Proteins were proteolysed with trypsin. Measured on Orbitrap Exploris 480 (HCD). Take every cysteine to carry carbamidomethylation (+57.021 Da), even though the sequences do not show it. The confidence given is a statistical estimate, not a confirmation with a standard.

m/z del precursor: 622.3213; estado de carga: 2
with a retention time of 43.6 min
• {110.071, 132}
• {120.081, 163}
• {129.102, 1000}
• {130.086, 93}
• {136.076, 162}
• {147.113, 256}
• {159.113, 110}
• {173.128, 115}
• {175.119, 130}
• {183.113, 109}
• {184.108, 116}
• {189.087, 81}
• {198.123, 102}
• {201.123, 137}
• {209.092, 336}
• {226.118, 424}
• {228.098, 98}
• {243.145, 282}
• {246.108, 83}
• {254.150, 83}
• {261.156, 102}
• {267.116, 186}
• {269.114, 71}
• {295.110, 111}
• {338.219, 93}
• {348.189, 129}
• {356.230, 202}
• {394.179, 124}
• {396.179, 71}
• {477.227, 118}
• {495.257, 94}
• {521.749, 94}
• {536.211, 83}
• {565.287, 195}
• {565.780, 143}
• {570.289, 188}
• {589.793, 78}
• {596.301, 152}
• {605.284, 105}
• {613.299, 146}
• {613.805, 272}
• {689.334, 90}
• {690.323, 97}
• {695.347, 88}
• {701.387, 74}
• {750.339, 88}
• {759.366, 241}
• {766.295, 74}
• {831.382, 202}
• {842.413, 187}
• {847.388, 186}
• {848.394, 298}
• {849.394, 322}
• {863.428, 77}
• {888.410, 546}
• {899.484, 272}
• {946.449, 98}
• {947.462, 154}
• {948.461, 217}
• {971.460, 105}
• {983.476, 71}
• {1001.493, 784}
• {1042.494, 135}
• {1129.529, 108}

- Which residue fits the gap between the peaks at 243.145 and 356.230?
  The step is 113.085; leucine or isoleucine (L/I) has residue mass 113.084 and matches it.

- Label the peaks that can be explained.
  147.113 y1 +K, 261.156 y2 +N, 348.189 y3 +S, 495.257 y4 +F, 596.301 y5 +T, 759.366 y6 +Y, 888.410 y7 +E, 1001.493 y8 +L, 243.145 b2 +NK, 356.230 b3 +L, 983.476 b8, 129.102 y1-H2O, 130.086 y1-NH3, 226.118 b2-NH3, 338.219 b3-H2O, 613.805 prec-NH3++, 120.081 F immonium, 136.076 Y immonium

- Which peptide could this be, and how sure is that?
  NKLEYTFSNK, 0.99

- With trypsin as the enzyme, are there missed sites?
  The missed-cleavage count is 1, with no cut after K2.

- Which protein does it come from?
  23S rRNA (Uracil(1939)-C(5))-methyltransferase RlmD (DWW10_14665, A0A412Y507, Bacteroides intestinalis), residues 132 to 141 (other genes whose proteins hold it: 5).

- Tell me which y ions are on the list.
  y1, y2, y3, y4, y5, y6, y7 and y8.